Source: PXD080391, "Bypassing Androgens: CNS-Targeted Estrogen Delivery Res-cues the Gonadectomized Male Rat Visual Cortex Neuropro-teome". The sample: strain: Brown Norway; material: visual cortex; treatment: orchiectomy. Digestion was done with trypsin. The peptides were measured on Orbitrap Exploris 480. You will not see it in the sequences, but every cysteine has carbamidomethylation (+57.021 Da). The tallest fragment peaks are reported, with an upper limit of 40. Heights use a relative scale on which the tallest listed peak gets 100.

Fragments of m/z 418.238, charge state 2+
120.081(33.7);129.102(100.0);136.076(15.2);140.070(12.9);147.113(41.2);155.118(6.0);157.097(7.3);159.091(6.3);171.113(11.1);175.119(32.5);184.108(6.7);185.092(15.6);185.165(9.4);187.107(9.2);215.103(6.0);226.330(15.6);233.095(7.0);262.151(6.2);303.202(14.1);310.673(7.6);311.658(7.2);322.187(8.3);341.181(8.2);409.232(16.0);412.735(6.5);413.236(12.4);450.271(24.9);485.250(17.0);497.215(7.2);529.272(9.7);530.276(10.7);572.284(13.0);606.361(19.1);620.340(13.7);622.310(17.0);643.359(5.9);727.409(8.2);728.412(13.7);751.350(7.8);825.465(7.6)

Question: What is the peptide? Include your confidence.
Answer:
  QTGVFGVK - 0.99

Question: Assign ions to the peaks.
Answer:
147.113 y1
303.202 y3
450.271 y4
606.361 y6
129.102 y1-H2O
572.284 b6-H2O
409.232 precursor-H2O^2
120.081 imm. F

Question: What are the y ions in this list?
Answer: y1, y3, y4 and y6.

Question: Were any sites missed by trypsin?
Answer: No missed cleavages.

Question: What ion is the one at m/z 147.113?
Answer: The ion y1 gives the peak at m/z 147.113; it corresponds to the last residue (K), charge 1+.